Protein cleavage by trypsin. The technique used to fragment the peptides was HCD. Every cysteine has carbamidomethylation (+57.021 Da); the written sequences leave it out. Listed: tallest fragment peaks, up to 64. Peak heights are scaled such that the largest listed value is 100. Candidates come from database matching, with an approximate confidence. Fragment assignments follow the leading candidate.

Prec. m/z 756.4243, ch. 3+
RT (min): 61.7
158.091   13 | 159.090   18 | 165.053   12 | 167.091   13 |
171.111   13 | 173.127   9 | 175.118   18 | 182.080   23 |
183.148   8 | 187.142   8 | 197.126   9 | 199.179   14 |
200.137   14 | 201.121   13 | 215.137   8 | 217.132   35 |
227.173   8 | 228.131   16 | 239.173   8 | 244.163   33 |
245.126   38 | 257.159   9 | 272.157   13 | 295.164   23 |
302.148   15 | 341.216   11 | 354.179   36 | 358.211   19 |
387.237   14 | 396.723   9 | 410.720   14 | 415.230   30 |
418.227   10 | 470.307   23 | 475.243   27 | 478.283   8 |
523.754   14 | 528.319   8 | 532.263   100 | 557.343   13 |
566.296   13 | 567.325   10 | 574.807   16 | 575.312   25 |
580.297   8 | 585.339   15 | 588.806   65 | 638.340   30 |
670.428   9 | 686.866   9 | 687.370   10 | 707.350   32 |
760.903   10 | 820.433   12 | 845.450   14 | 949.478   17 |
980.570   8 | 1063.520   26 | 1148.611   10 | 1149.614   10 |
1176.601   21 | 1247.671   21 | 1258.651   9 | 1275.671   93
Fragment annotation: {"171.111": "int LG", "182.080": "y_1", "197.126": "int VP", "199.179": "int LL-CO", "200.137": "int LN-CO", "217.132": "int PF-CO", "227.173": "int LL", "228.131": "int LN", "245.126": "int PF", "295.164": "y_2", "341.216": "int LGIG", "354.179": "b_6++", "358.211": "int PFL", "410.720": "b_7++", "415.230": "int PFLG", "475.243": "b_8++", "478.283": "b_4", "523.754": "b_9-NH3++", "532.263": "b_9++", "580.297": "b_10-NH3++", "588.806": "b_10++", "638.340": "b_11++", "686.866": "b_12++", "687.370": "b_12++ 13C", "707.350": "b_6", "820.433": "b_7", "845.450": "b_15++", "949.478": "b_8", "1063.520": "b_9", "1148.611": "a_10", "1149.614": "a_10 13C", "1176.601": "b_10", "1247.671": "a_11", "1258.651": "b_11-NH3", "1275.671": "b_11"}
Top candidate: RAHLNDLENIVPFLGIGLLY
Confidence in the match: high, 99%
Formula: C106H167N27O28
Precursor mass error: +1.6 ppm
Intensity explained: 69%
Backbone bonds with an ion: 11 of 19
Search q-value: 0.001
Neutral mass: 2266.251 Da
Residues the ladder does not order: R1-L4, N5-D6, F13-G15, I16-L18